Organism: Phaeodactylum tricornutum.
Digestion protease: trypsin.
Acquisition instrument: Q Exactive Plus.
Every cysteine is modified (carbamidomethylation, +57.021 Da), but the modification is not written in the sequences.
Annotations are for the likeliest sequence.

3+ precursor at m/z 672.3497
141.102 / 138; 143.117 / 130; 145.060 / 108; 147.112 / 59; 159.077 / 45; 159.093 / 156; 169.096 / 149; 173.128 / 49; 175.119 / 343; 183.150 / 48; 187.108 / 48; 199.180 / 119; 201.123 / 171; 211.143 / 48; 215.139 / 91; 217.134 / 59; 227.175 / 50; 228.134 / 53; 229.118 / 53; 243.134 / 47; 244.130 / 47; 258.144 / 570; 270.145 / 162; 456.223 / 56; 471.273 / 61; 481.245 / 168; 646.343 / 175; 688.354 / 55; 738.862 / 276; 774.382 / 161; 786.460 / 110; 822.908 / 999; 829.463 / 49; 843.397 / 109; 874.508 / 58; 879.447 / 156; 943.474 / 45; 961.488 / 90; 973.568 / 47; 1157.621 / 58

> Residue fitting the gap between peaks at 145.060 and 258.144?
Here the gap is 113.084, a match for leucine or isoleucine (L/I) with its residue mass of 113.084.

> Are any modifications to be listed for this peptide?
The answer is no.

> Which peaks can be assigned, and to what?
y1 175.119; y4 646.343; y7 961.488; y7++ 481.245; y11++ 738.862; y12++ 774.382; y13++ 822.908; y14++ 879.447; b2 145.060; b3 258.144; y7-H2O 943.474; internal PA-CO 141.102; internal PA 169.096; internal TV-CO 173.128; internal LP-CO 183.150; internal IL-CO 199.180; internal TV 201.123; internal LP 211.143; internal IL 227.175; internal ID 229.118; internal PAT 270.145; internal PATW 456.223; immonium W 159.093

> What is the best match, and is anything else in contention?
SGILPATWIDTVDEWRR - confident, 99%

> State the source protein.
3'-5' exonuclease domain-containing protein (PTTT1_LOCUS22787, A0A8J9X2F7), residues 110 to 126.

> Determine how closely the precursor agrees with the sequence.
theoretical_mz=672.3497; error=0.0 ppm.

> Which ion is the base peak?
The ion observed at m/z 822.908 is y13++. It represents the last 13 residues (PATWIDTVDEWRR), charge 2+.

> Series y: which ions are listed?
y1, y4, y7, y11, y12, y13 and y14.